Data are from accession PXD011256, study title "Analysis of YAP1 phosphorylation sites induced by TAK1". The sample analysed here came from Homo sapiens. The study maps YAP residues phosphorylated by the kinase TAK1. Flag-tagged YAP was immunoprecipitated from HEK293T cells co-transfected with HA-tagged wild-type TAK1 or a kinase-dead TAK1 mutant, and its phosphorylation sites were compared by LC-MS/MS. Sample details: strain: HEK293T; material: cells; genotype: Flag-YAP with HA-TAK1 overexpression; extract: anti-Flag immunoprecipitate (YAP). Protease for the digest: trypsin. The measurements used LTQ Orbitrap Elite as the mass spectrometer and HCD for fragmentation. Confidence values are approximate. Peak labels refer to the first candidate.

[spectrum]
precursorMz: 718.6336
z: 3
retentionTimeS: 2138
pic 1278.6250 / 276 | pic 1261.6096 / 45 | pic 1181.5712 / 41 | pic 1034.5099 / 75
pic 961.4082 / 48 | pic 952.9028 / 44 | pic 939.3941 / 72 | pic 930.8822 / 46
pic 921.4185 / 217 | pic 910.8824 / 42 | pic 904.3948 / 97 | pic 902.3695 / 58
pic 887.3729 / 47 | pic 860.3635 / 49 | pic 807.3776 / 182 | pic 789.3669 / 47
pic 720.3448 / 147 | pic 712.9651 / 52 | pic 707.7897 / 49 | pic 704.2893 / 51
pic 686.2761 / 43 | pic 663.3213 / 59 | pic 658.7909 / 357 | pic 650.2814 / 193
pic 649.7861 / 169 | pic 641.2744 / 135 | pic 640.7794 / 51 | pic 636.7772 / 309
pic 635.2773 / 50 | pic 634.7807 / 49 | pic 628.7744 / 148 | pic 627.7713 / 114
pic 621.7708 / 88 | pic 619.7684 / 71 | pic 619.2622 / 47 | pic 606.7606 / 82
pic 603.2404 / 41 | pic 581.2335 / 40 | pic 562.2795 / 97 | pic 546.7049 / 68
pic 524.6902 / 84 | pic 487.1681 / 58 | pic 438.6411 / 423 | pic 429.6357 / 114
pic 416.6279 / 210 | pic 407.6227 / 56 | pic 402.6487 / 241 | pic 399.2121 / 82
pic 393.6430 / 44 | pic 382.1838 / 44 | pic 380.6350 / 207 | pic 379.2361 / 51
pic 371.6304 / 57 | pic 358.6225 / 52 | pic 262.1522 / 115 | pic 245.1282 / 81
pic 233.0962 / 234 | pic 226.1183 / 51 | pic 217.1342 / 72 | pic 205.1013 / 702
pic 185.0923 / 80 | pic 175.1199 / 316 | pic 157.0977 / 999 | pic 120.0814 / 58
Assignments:
a2 205.1013
y1 175.1199
y11 1278.6250
b2 233.0962
y8 921.4185
y7 807.3776
y6 720.3448
y17+++ 641.2744
y2 262.1522
y8-NH3 904.3948
y4 562.2795
y3 399.2121
y2-NH3 245.1282
y9 1034.5099
y5 663.3213
immonium F 120.0814
y16-NH3++ 902.3695
parent-NH3+++ 712.9651
y12-NH3++ 707.7897
y15++ 860.3635
y17++ 961.4082
y7-H2O 789.3669
y11-NH3 1261.6096
y17-NH3++ 952.9028
y3-NH3 382.1838
y16++ 910.8824
y10 1181.5712
What it could be:
* TMTTNSSDPFLNSGTYHSR and a calcium ion in place of two protons (+37.947 Da), position not fixed by the fragments [highly likely]
Protein: Transcriptional coactivator YAP1 (YAP1, P46937) | Protein positions: 376-394 | Species: Homo sapiens | Measured neutral mass: 2152.879 Da